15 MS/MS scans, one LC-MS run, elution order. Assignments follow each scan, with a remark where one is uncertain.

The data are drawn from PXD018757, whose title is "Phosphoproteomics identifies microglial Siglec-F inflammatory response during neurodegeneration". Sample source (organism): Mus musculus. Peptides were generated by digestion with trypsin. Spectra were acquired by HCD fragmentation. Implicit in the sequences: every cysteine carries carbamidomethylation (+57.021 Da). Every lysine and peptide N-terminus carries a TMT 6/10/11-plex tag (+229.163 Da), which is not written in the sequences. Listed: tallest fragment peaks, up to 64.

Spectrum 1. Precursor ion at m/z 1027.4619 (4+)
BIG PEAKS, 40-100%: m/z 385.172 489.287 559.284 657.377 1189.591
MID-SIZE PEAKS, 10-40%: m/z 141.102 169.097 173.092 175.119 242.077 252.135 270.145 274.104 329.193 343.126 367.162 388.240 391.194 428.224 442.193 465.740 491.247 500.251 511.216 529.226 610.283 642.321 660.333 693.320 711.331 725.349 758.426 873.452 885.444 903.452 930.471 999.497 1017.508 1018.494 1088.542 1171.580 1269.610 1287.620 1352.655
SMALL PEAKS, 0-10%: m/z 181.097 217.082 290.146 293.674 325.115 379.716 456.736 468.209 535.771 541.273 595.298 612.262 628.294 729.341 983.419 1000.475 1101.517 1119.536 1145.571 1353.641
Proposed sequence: SATPATDGSATPATDGSVTPATDGSIT(+79.97)PATDGSVT(+79.97)PATDR
ID confidence: 15%
Lower-ranked matches: SATPATDGSATPATDGSVT(+79.97)PATDGSIT(+79.97)PATDGSVTPATDR - 15%; SATPATDGSATPATDGSVT(+79.97)PATDGSITPATDGSVT(+79.97)PATDR - 5%; SATPATDGSATPATDGSVTPATDGSIT(+79.97)PATDGS(+79.97)VTPATDR - 5%; none of these - 60%
Fragment ions (first sequence): 141.102 = int. PA-CO | 169.097 = int. PA | 173.092 = int. AT | 175.119 = y1 | 217.082 = int. TD | 252.135 = int. ATP-H2O | 270.145 = int. ATP | 274.104 = int. TDG | 290.146 = y2 | 385.172 = int. PATD | 388.240 = b2 | 391.194 = y3 | 442.193 = int. PATDG | 489.287 = b3 | 529.226 = int. PATDGS | 541.273 = y5-H2O | 559.284 = y5 | 642.321 = y6-H3PO4 | 657.377 = b5 | 758.426 = b6 | 873.452 = b7 | 885.444 = y9-H3PO4 | 930.471 = b8 | 983.419 = y9 | 999.497 = b9-H2O | 1000.475 = y10-H3PO4 | 1017.508 = b9 | 1088.542 = b10 | 1101.517 = y11-H3PO4 | 1171.580 = b11-H2O | 1189.591 = b11 | 1269.610 = y13-H3PO4

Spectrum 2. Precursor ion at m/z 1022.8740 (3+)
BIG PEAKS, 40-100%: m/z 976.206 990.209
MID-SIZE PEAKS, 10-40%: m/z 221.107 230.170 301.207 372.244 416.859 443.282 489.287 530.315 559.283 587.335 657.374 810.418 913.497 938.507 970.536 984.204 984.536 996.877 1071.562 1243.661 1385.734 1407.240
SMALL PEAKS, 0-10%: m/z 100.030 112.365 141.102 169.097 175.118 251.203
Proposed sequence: AAASGPASASAPAAEILLT(+79.97)PAREERPPR
ID confidence: 85%
Lower-ranked matches: none of these - 15%
Modifications: phosphorylation on T19; Bond coverage: 8 of 27; Protein: Integral membrane protein 2C (Itm2c, Q91VK4); Species: Mus musculus
Fragment ions: 175.118 = y1 | 230.170 = intact tag | 301.207 = b1 | 372.244 = b2 | 443.282 = b3 | 530.315 = b4 | 587.335 = b5 | 913.497 = b9 | 990.209 = parent-H3PO4^3 | 1071.562 = b11

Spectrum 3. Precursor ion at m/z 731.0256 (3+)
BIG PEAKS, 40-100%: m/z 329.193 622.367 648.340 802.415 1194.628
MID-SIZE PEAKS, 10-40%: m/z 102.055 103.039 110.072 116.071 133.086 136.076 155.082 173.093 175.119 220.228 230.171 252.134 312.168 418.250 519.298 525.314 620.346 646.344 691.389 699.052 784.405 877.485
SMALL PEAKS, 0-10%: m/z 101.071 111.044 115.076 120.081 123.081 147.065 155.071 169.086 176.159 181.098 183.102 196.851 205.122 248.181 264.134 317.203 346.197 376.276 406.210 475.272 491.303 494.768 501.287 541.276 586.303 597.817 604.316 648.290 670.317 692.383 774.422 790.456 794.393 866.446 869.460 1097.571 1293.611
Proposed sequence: STTEPGPPGYSVS(+79.97)PPVPGR
ID confidence: 99%
Lower-ranked matches: none found
Modifications: phosphorylation on S13; Bond coverage: 9 of 18; Protein: Hepatic and glial cell adhesion molecule (Hepacam, Q640R3); Species: Mus musculus
Fragment ions: 102.055 = immonium E | 136.076 = immonium Y | 155.082 = int. PG | 175.119 = y1 | 230.171 = intact tag | 252.134 = int. PGP | 312.168 = y3-NH3 | 317.203 = b1 | 329.193 = y3 | 346.197 = y7-H3PO4^2 | 406.210 = int. PGPPG | 418.250 = b2 | 491.303 = a3 | 501.287 = b3-H2O | 519.298 = b3 | 525.314 = y5 | 597.817 = y12-H3PO4^2 | 620.346 = a4 | 622.367 = y6 | 646.344 = y13-H3PO4^2 | 648.340 = b4 | 691.389 = y7-H3PO4 | 774.422 = a6 | 784.405 = b6-H2O | 790.456 = y8-H3PO4 | 802.415 = b6 | 877.485 = y9-H3PO4 | 1097.571 = y11-H3PO4 | 1194.628 = y12-H3PO4

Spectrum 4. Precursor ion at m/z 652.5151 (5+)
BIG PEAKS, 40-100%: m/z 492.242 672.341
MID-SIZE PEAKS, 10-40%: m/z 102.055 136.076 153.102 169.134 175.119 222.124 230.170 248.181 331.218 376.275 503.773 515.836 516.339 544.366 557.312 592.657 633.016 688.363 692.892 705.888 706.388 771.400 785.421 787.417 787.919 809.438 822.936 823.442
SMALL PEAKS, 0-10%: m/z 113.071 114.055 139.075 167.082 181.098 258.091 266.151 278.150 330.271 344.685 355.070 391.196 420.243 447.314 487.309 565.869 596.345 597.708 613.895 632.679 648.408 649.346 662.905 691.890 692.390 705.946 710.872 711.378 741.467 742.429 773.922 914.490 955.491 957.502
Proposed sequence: TPEDIST(+79.97)PPEGTKPCLQT(+79.97)PVTSER
ID confidence: 70%
Lower-ranked matches: TPEDIS(+79.97)TPPEGTKPCLQT(+79.97)PVTSER - 15%; none of these - 15%
Protein: Ankyrin-2 (Ank2, Q8C8R3); Species: Mus musculus
Fragment ions (first sequence): 102.055 = immonium E | 175.119 = y1 | 230.170 = intact tag | 331.218 = b1 | 344.685 = y6^2 | 391.196 = y3 | 492.242 = y4 | 557.312 = b3 | 672.341 = b4 | 688.363 = y6 | 742.429 = int. PEGTK | 771.400 = y7-H3PO4 | 785.421 = b5 | 955.491 = b7-H3PO4 | 957.502 = y15-H3PO4^2

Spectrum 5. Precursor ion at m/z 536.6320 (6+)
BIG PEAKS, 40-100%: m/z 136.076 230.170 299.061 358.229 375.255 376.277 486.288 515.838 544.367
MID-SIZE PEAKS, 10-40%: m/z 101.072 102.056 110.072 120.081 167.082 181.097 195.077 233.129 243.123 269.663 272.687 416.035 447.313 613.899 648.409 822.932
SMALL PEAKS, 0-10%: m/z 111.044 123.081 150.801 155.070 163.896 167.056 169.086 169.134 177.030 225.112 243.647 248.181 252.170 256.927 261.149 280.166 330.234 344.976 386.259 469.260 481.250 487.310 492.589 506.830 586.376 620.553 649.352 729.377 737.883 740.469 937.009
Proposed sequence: QQPYQM(+15.99)RPSLYALS(+79.97)PVKEPAK
ID confidence: 95%
Lower-ranked matches: none found
Modifications: oxidation on M6 and phosphorylation on S14; Bond coverage: 8 of 20; Protein: Synaptopodin (Synpo, Q8CC35); Species: Mus musculus
Fragment ions: 101.072 = immonium Q | 102.056 = immonium E | 136.076 = immonium Y | 230.170 = intact tag | 272.687 = y3^2 | 330.234 = a1 | 358.229 = b1 | 376.277 = y1 | 447.313 = y2 | 469.260 = b2-NH3 | 486.288 = b2 | 487.310 = int. KE | 506.830 = y5-H2O^2 | 515.838 = y5^2 | 544.367 = y3 | 586.376 = int. VKE | 613.899 = y7^2 | 648.409 = y8-H3PO4^2 | 729.377 = b4-NH3 | 737.883 = b10^2 | 740.469 = y10-H3PO4^2

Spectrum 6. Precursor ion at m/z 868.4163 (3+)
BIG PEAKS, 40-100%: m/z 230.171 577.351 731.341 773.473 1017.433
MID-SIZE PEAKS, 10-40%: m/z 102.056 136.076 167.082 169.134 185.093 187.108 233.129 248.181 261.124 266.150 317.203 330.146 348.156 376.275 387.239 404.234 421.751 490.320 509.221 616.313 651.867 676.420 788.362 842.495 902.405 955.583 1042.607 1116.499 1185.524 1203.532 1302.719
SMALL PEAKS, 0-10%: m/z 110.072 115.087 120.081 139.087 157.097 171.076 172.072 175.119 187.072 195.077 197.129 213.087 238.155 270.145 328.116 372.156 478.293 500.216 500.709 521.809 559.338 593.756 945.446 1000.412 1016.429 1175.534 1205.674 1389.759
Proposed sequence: SSPDDGNDVSPYSLS(+79.97)PVSNK
ID confidence: 99%
Lower-ranked matches: none found
Modifications: phosphorylation on S15; Bond coverage: 14 of 19; Protein: Fizzy-related protein homolog (Fzr1, Q9R1K5); Species: Mus musculus
Fragment ions: 136.076 = immonium Y | 157.097 = int. SP-CO | 167.082 = int. SP-H2O | 169.134 = int. PV-CO | 172.072 = int. GN | 185.093 = int. SP | 187.108 = int. VS | 197.129 = int. PV | 213.087 = int. PD | 230.171 = intact tag | 233.129 = int. PY-CO | 261.124 = int. PY | 317.203 = b1 | 328.116 = int. PDD | 330.146 = int. SPY-H2O | 348.156 = int. SPY | 376.275 = y1 | 387.239 = y5^2 | 404.234 = b2 | 421.751 = y6-H3PO4^2 | 478.293 = y7-H3PO4^2 | 490.320 = y2 | 521.809 = y8-H3PO4^2 | 559.338 = y3-H2O | 577.351 = y3 | 616.313 = b4 | 651.867 = y10-H3PO4^2 | 676.420 = y4 | 731.341 = b5 | 773.473 = y5 | 788.362 = b6 | 842.495 = y6-H3PO4 | 902.405 = b7 | 955.583 = y7-H3PO4 | 1000.412 = b8-NH3 | 1017.433 = b8 | 1042.607 = y8-H3PO4 | 1116.499 = b9 | 1175.534 = a10 | 1185.524 = b10-H2O | 1203.532 = b10 | 1205.674 = y9-H3PO4 | 1302.719 = y10-H3PO4 | 1389.759 = y11-H3PO4

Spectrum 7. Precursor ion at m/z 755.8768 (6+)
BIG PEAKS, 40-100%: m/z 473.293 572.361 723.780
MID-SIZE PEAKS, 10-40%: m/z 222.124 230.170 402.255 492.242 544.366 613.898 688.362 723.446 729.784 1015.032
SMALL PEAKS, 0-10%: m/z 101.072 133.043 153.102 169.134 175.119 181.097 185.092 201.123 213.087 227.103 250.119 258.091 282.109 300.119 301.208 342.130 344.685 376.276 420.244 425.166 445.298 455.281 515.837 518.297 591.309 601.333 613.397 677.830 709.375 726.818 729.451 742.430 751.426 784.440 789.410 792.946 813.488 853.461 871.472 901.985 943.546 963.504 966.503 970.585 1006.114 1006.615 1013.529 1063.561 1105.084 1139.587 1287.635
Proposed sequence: ATAVPDSLCKT(+79.97)PEDIST(+79.97)PPEGTKPCLQTPVTSER
ID confidence: 90%
Lower-ranked matches: ATAVPDSLCKT(+79.97)PEDIS(+79.97)TPPEGTKPCLQTPVTSER - 10%
Modifications: phosphorylation on T11 and phosphorylation on T17; Bond coverage: 17 of 33; Protein: Ankyrin-2 (Ank2, Q8C8R3); Species: Mus musculus
Fragment ions (first sequence): 101.072 = immonium Q | 133.043 = immonium C(cam) | 175.119 = y1 | 185.092 = int. PD-CO | 201.123 = int. SL | 213.087 = int. PD | 227.103 = int. PE | 230.170 = intact tag | 258.091 = int. PC | 282.109 = int. PDS-H2O | 300.119 = int. PDS | 301.208 = b1 | 342.130 = int. PED | 344.685 = y6^2 | 402.255 = b2 | 445.298 = a3 | 455.281 = b3-H2O | 473.293 = b3 | 492.242 = y4 | 518.297 = int. CK | 544.366 = a4 | 572.361 = b4 | 591.309 = y5 | 688.362 = y6 | 709.375 = y17^3 | 742.430 = int. PEGTK | 751.426 = b10^2 | 784.440 = b6 | 789.410 = y7 | 792.946 = b11-H3PO4^2 | 853.461 = b7-H2O | 871.472 = b7 | 901.985 = y14^2 | 963.504 = b14-H3PO4^2 | 966.503 = y15^2 | 1013.529 = y9-NH3 | 1015.032 = y16^2 | 1063.561 = y17^2 | 1105.084 = y18-H3PO4^2 | 1287.635 = y11

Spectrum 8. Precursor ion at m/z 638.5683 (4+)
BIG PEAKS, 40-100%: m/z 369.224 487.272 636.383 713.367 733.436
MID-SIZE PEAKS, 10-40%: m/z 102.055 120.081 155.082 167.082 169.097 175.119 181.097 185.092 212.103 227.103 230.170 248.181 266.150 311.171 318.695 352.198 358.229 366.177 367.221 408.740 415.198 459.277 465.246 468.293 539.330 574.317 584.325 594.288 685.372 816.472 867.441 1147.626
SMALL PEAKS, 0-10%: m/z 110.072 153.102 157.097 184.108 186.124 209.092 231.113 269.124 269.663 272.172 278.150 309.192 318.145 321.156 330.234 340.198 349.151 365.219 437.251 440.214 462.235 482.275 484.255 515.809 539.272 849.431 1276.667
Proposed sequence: QEPEPGPNVEPSFT(+79.97)PPAVPPR
ID confidence: 99%
Lower-ranked matches: none found
Modifications: phosphorylation on T14; Bond coverage: 12 of 20; Protein: Microtubule-associated protein 1A (Map1a, Q9QYR6); Species: Mus musculus
Fragment ions: 102.055 = immonium E | 120.081 = immonium F | 155.082 = int. PG | 157.097 = int. PS-CO | 167.082 = int. PS-H2O | 169.097 = int. PA | 175.119 = y1 | 184.108 = int. PN-CO | 185.092 = int. PS | 209.092 = int. EP-H2O | 212.103 = int. PN | 227.103 = int. EP | 230.170 = intact tag | 266.150 = int. PPA | 269.124 = int. GPN | 272.172 = y2 | 311.171 = int. PNV | 318.695 = y6^2 | 330.234 = a1 | 352.198 = y3-NH3 | 358.229 = b1 | 365.219 = int. PPAV | 366.177 = int. PGPN | 367.221 = y7^2 | 369.224 = y3 | 408.740 = y8-H3PO4^2 | 440.214 = int. PNVE | 459.277 = a2 | 465.246 = int. PGPNV | 468.293 = y4 | 482.275 = y9-H3PO4^2 | 487.272 = b2 | 539.330 = y5 | 574.317 = y11-H3PO4^2 | 584.325 = b3 | 594.288 = int. PGPNVE | 636.383 = y6 | 685.372 = a4 | 713.367 = b4 | 733.436 = y7 | 816.472 = y8-H3PO4 | 849.431 = b6-H2O | 867.441 = b6 | 1147.626 = y11-H3PO4 | 1276.667 = y12-H3PO4

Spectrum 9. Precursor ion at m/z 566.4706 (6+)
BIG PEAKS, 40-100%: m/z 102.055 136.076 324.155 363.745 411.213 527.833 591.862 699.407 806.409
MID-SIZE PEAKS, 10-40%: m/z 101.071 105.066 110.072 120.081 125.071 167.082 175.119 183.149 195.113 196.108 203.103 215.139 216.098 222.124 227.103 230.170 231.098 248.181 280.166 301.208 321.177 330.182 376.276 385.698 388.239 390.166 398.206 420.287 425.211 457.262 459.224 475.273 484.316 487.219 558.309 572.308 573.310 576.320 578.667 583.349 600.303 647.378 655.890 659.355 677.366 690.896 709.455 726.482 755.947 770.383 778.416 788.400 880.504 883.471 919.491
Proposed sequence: ASSTTELPPEYLTS(+79.97)PLSQQSQLPPKR
ID confidence: 60%
Lower-ranked matches: ASSTTELPPEYLT(+79.97)SPLSQQSQLPPKR - 20%; ASSTTELPPEY(+79.97)LTSPLSQQSQLPPKR - 15%
Protein: Hepatocyte growth factor-regulated tyrosine kinase substrate (Hgs, Q99LI8); Species: Mus musculus
Fragment ions (first sequence): 101.071 = immonium Q | 102.055 = immonium E | 136.076 = immonium Y | 175.119 = y1 | 195.113 = int. PP | 203.103 = int. TT | 215.139 = int. LT | 216.098 = int. SQ | 227.103 = int. PE | 230.170 = intact tag | 231.098 = int. TE | 301.208 = b1 | 324.155 = int. PPE | 363.745 = y4^2 | 388.239 = b2 | 390.166 = int. PEY | 420.287 = y5^2 | 457.262 = b3-H2O | 475.273 = b3 | 484.316 = y6^2 | 487.219 = int. PPEY | 527.833 = y7^2 | 558.309 = b4-H2O | 576.320 = b4 | 583.349 = y8-NH3^2 | 591.862 = y8^2 | 600.303 = int. PPEYL | 647.378 = y9-NH3^2 | 655.890 = y9^2 | 659.355 = b5-H2O | 677.366 = b5 | 690.896 = y10-NH3^2 | 699.407 = y10^2 | 709.455 = y4-NH3 | 726.482 = y4 | 755.947 = y11^2 | 778.416 = a6 | 788.400 = b6-H2O | 806.409 = b6 | 919.491 = b7

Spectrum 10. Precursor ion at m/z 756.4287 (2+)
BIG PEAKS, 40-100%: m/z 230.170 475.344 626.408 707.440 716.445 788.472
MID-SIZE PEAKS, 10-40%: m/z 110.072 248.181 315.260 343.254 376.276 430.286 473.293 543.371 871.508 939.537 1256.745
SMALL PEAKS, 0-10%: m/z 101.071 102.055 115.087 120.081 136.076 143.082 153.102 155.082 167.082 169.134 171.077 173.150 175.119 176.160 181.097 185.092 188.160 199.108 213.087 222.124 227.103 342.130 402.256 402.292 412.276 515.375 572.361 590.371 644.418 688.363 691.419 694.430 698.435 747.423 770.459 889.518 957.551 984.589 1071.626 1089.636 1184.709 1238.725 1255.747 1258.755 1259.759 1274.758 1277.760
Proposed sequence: LSLT(+79.97)PTDVK
ID confidence: 99%
Lower-ranked matches: none found
Modifications: phosphorylation on T4; Bond coverage: 8 of 8; Protein: Ataxin-2-like protein (Atxn2l, Q7TQH0); Species: Mus musculus
Fragment ions: 181.097 = int. PT-H2O | 199.108 = int. PT | 230.170 = intact tag | 315.260 = a1 | 343.254 = b1 | 376.276 = y1 | 402.292 = a2 | 412.276 = b2-H2O | 430.286 = b2 | 475.344 = y2 | 515.375 = a3 | 543.371 = b3 | 572.361 = y3-H2O | 590.371 = y3 | 626.408 = b4-H3PO4 | 691.419 = y4 | 707.440 = parent-H3PO4^2 | 747.423 = parent-H2O^2 | 770.459 = y5-H2O | 788.472 = y5 | 871.508 = y6-H3PO4 | 939.537 = b7-H3PO4 | 984.589 = y7-H3PO4 | 1071.626 = y8-H3PO4

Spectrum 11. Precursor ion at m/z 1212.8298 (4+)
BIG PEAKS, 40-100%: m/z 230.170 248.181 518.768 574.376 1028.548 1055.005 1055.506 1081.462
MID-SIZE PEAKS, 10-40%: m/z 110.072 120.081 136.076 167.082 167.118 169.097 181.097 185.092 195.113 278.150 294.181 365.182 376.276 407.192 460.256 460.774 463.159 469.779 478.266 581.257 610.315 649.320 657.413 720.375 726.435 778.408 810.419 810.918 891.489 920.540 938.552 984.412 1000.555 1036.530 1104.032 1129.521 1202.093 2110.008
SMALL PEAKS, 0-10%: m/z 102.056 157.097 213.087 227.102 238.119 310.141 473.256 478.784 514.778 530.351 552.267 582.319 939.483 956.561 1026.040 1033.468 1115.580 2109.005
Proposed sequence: EGGHPALHPPPELCSQGDPPVPS(+79.97)PPPDLESYFTPPST(+79.97)PTK
ID confidence: 55%
Lower-ranked matches: EGGHPALHPPPELCSQGDPPVPSPPPDLES(+79.97)YFTPPST(+79.97)PTK - 15%; EGGHPALHPPPELCSQGDPPVPSPPPDLESYFT(+79.97)PPST(+79.97)PTK - 10%; EGGHPALHPPPELCSQGDPPVPSPPPDLESY(+79.97)FTPPST(+79.97)PTK - 10%
Protein: NAC-alpha domain-containing protein 1 (Nacad, Q5SWP3); Species: Mus musculus
Fragment ions (first sequence): 102.056 = immonium E | 110.072 = immonium H | 120.081 = immonium F | 136.076 = immonium Y | 157.097 = int. PS-CO | 167.082 = int. PS-H2O | 167.118 = int. PP-CO | 169.097 = int. PA | 185.092 = int. PS | 195.113 = int. PP | 213.087 = int. DP | 227.102 = int. PE | 230.170 = intact tag | 294.181 = int. PPV | 310.141 = int. DPP | 376.276 = y1 | 407.192 = int. PPPD | 463.159 = int. PPST(+79.97) | 469.779 = y7-H3PO4^2 | 473.256 = b3 | 514.778 = b8^2 | 518.768 = y7^2 | 552.267 = int. PPDLE | 574.376 = y3 | 582.319 = a4 | 610.315 = b4 | 649.320 = int. PPPDLE | 657.413 = y4-H3PO4 | 778.408 = b6 | 891.489 = b7 | 938.552 = y7-H3PO4 | 939.483 = y6 | 1000.555 = a8 | 1028.548 = b8 | 1036.530 = y7 | 1055.005 = b18^2 | 1055.506 = b18^2 iso1 | 2109.005 = b18 | 2110.008 = b18 iso1

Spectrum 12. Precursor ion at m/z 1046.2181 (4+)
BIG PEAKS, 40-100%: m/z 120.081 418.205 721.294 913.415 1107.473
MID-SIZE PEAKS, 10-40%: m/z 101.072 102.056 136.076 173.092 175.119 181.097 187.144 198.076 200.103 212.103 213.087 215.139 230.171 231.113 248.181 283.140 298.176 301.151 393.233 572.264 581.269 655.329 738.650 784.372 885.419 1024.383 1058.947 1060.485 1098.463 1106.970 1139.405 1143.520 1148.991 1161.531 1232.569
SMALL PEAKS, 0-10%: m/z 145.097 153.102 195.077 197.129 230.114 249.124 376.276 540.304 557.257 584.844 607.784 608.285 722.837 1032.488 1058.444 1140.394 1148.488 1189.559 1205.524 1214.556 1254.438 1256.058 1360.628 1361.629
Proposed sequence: YFDEEFTAQTITIT(+79.97)PPEKYDDDGMDGMDNER
ID confidence: 90%
Lower-ranked matches: none found
Modifications: phosphorylation on T14; Bond coverage: 17 of 30; Protein: RAC-gamma serine/threonine-protein kinase (Akt3, Q9WUA6); Species: Mus musculus
Fragment ions: 101.072 = immonium Q | 102.056 = immonium E | 120.081 = immonium F | 136.076 = immonium Y | 145.097 = int. TA-CO | 173.092 = int. TA | 175.119 = y1 | 187.144 = int. TI-CO | 197.129 = int. TI-H2O | 200.103 = int. AQ | 212.103 = int. QT-H2O | 215.139 = int. TI | 230.114 = int. QT | 230.171 = intact tag | 231.113 = int. FT-H2O | 249.124 = int. FT | 283.140 = int. TAQ-H2O | 301.151 = int. TAQ | 393.233 = b1 | 418.205 = y3 | 540.304 = b2 | 655.329 = b3 | 721.294 = y6 | 784.372 = b4 | 885.419 = a5 | 913.415 = b5 | 1024.383 = y9 | 1032.488 = a6 | 1058.444 = y16^2 | 1058.947 = y16^2 iso1 | 1060.485 = b6 | 1098.463 = y17-NH3^2 | 1106.970 = y17^2 | 1107.473 = y17^2 iso1 | 1139.405 = y10 | 1143.520 = b7-H2O | 1148.488 = y18-H3PO4^2 | 1148.991 = y18-H3PO4^2 iso1 | 1161.531 = b7 | 1214.556 = b8-H2O | 1232.569 = b8 | 1254.438 = y11 | 1360.628 = b9 | 1361.629 = b9 iso1

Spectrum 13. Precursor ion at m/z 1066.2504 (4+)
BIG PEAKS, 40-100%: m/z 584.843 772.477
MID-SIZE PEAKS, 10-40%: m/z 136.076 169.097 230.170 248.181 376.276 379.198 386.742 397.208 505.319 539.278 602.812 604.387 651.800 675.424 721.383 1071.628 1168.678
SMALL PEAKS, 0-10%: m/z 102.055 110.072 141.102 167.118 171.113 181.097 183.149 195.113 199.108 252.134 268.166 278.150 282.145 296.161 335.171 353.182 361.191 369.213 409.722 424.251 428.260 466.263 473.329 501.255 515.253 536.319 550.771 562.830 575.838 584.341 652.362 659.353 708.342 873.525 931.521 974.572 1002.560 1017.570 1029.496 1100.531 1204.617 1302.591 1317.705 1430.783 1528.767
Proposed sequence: GHDLS(+79.97)PLASDILTNTS(+79.97)GSMDEGDDYLPPTTPAVEK
ID confidence: 20%
Lower-ranked matches: GHDLS(+79.97)PLASDILTNTSGS(+79.97)MDEGDDYLPPTTPAVEK - 20%; GHDLS(+79.97)PLASDILT(+79.97)NTSGSMDEGDDYLPPTTPAVEK - 20%; GHDLS(+79.97)PLASDILTNT(+79.97)SGSMDEGDDYLPPTTPAVEK - 20%; none of these - 20%
Fragment ions (first sequence): 102.055 = immonium E | 110.072 = immonium H | 136.076 = immonium Y | 141.102 = int. PA-CO | 167.118 = int. PP-CO | 169.097 = int. PA | 171.113 = int. AV | 181.097 = int. PT-H2O | 195.113 = int. PP | 199.108 = int. PT | 230.170 = intact tag | 268.166 = int. PAV | 278.150 = int. PPT-H2O | 296.161 = int. PPT | 361.191 = b5-H3PO4^2 | 369.213 = int. PLAS | 376.276 = y1 | 386.742 = y5^2 | 397.208 = int. PPTT | 409.722 = b6-H3PO4^2 | 424.251 = b2 | 428.260 = y6-H2O^2 | 466.263 = b7-H3PO4^2 | 505.319 = y2 | 515.253 = b7^2 | 536.319 = y8^2 | 539.278 = b3 | 550.771 = b8^2 | 575.838 = y9-H2O^2 | 584.843 = y9^2 | 602.812 = b10-H3PO4^2 | 604.387 = y3 | 651.800 = b10^2 | 652.362 = b4 | 659.353 = b11-H3PO4^2 | 675.424 = y4 | 708.342 = b11^2 | 721.383 = b5-H3PO4 | 772.477 = y5 | 873.525 = y6 | 931.521 = b7-H3PO4 | 974.572 = y7 | 1002.560 = b8-H3PO4 | 1029.496 = b7 | 1071.628 = y8 | 1100.531 = b8 | 1168.678 = y9 | 1204.617 = b10-H3PO4 | 1302.591 = b10 | 1317.705 = b11-H3PO4 | 1430.783 = b12-H3PO4 | 1528.767 = b12

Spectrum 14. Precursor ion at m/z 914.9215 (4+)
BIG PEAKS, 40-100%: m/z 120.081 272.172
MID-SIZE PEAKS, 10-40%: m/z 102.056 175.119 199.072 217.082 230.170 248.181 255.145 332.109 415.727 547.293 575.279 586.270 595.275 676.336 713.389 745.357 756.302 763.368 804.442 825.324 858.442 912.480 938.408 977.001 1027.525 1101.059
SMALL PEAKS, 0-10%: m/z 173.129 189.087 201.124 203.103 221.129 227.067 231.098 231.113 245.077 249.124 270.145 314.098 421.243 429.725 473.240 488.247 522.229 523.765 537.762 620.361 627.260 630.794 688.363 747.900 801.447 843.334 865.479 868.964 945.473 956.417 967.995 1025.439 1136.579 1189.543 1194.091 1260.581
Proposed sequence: S(+79.97)TEESLSEDAFTESELS(+79.97)PIREELLSSEPR
ID confidence: 85%
Lower-ranked matches: ST(+79.97)EESLSEDAFTESELS(+79.97)PIREELLSSEPR - 10%; STEES(+79.97)LSEDAFTESELS(+79.97)PIREELLSSEPR - 5%
Modifications: phosphorylation on S1 and phosphorylation on S17; Bond coverage: 11 of 28; Protein: Oxidation resistance protein 1 (Oxr1, Q4KMM3); Species: Mus musculus
Fragment ions (first sequence): 102.056 = immonium E | 120.081 = immonium F | 173.129 = int. SL-CO | 175.119 = y1 | 189.087 = int. ES-CO | 199.072 = int. ES-H2O | 201.124 = int. SL | 203.103 = int. TE-CO | 217.082 = int. ES | 221.129 = int. FT-CO | 227.067 = int. ED-H2O | 230.170 = intact tag | 231.098 = int. TE | 231.113 = int. FT-H2O | 245.077 = int. ED | 249.124 = int. FT | 255.145 = y2-NH3 | 272.172 = y2 | 314.098 = int. SED-H2O | 332.109 = int. SED | 488.247 = y4 | 575.279 = y5 | 627.260 = b3 | 688.363 = y6 | 713.389 = y12^2 | 745.357 = b5-H3PO4 | 747.900 = y13-H3PO4^2 | 756.302 = b4 | 801.447 = y7 | 804.442 = y14-H3PO4^2 | 825.324 = b5-H2O | 843.334 = b5 | 858.442 = b6-H3PO4 | 868.964 = y15-H3PO4^2 | 912.480 = y8-H2O | 938.408 = b6-H2O | 945.473 = b7-H3PO4 | 956.417 = b6 | 977.001 = y17-H3PO4^2 | 1025.439 = b7-H2O | 1027.525 = y18-H3PO4^2 | 1101.059 = y19-H3PO4^2 | 1136.579 = y20-H3PO4^2 | 1189.543 = b9-H3PO4 | 1194.091 = y21-H3PO4^2 | 1260.581 = b10-H3PO4

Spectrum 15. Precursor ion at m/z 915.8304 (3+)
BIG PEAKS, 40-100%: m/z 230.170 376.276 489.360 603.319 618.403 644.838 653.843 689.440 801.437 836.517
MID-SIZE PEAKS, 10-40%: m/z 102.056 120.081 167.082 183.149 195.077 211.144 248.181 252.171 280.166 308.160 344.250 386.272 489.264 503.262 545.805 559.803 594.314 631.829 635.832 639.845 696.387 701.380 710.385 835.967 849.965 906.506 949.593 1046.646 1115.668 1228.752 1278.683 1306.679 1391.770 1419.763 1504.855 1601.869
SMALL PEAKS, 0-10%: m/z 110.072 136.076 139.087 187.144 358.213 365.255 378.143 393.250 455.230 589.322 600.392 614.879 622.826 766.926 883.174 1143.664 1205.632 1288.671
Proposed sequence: RPFSQCLSTIIS(+79.97)PLFAELK
ID confidence: 99%
Lower-ranked matches: none found
Modifications: phosphorylation on S12; Bond coverage: 14 of 18; Protein: Serine/threonine-protein kinase 24 (Stk24, Q99KH8); Species: Mus musculus
Fragment ions: 102.056 = immonium E | 120.081 = immonium F | 183.149 = int. PL-CO | 211.144 = int. PL | 230.170 = intact tag | 358.213 = int. PLF | 376.276 = y1 | 378.143 = int. IS(+79.97)P | 386.272 = b1 | 489.360 = y2 | 503.262 = b6^2 | 559.803 = b7^2 | 594.314 = b8-H2O^2 | 600.392 = y3-H2O | 603.319 = b8^2 | 614.879 = y9-H3PO4^2 | 618.403 = y3 | 644.838 = b9-H2O^2 | 653.843 = b9^2 | 689.440 = y4 | 701.380 = b10-H2O^2 | 710.385 = b10^2 | 766.926 = b11^2 | 801.437 = b12-H3PO4^2 | 836.517 = y5 | 849.965 = b13-H3PO4^2 | 883.174 = parent-H3PO4^3 | 906.506 = b14-H3PO4^2 | 949.593 = y6 | 1046.646 = y7 | 1115.668 = y8-H3PO4 | 1205.632 = b8 | 1228.752 = y9-H3PO4 | 1278.683 = a9 | 1288.671 = b9-H2O | 1306.679 = b9 | 1391.770 = a10 | 1419.763 = b10 | 1601.869 = b12-H3PO4